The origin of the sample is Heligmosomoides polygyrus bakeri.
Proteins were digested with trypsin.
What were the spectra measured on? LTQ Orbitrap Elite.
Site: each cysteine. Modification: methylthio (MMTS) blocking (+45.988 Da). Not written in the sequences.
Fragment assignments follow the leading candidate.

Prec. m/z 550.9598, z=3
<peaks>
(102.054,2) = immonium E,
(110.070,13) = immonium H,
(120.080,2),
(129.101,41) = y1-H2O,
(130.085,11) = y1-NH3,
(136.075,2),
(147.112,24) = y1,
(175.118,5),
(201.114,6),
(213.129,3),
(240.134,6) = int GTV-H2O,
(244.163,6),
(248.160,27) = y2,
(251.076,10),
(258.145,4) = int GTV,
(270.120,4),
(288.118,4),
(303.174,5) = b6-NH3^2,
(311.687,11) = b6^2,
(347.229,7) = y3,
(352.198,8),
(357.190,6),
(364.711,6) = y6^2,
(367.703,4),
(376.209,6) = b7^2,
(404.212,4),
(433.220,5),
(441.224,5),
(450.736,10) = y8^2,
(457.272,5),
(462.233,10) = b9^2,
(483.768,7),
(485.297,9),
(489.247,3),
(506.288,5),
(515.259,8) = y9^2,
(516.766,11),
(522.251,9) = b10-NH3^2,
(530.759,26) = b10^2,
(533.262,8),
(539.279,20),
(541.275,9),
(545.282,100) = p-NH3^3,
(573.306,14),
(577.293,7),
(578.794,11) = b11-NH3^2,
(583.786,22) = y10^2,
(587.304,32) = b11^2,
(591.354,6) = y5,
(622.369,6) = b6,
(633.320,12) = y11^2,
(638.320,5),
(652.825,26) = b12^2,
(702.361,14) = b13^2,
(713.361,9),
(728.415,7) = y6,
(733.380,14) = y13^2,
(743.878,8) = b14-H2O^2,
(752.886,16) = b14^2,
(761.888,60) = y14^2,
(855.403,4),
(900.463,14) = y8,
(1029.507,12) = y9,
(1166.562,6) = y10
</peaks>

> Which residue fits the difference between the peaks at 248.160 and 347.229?
The gap equals 99.069 and corresponds to valine (V), which has a residue mass of 99.068.

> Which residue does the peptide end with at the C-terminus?
Lysine [K].

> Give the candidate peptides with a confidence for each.
KGTVVHEGDHLMVTK [99%]